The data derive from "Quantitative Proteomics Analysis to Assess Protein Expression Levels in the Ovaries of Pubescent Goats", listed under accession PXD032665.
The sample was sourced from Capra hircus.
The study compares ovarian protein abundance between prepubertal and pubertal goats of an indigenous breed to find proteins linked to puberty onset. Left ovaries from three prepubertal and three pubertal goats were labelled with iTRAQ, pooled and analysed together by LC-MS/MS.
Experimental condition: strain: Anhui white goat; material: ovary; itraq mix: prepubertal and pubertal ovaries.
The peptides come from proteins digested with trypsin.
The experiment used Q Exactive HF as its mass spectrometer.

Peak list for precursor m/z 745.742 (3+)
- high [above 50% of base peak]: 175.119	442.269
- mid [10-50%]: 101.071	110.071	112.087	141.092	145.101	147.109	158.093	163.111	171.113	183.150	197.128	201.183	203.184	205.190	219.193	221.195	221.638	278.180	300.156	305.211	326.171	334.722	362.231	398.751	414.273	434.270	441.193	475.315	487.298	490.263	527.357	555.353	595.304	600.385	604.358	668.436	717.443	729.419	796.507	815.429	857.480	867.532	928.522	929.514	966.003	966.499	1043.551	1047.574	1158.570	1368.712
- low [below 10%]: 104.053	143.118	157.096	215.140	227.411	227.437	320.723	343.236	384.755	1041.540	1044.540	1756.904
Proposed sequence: [iTRAQ8plex]-HLLQAPLDDAQEILQAR (probable)
PTMs: an iTRAQ 8-plex tag on the N-terminus | Chemical formula: C91[13C]7H163N28[15N]O30 | Theoretical neutral mass: 2234.2326 Da | Backbone bonds with an ion: 13 of 16 | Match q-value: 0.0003 | Measured neutral mass: 2234.204 Da
Annotation:
ion	m/z
y1	175.12
y4	487.30
y5	600.39
y6	729.42
y7	857.48
y8	928.52
y9	1043.55
y10	1158.57
y12	1368.71
b1	442.27
b1^2	221.64
b2	555.35
b2^2	278.18
b3	668.44
b3^2	334.72
b4	796.51
b4^2	398.75
b5	867.53
b5^2	434.27
y1-17	158.09
a1	414.27
a2	527.36
PLD internal	326.17
PLDD internal	441.19
immonium Q	101.07
immonium H	110.07
immonium R-17	112.09
cleaved tag	305.21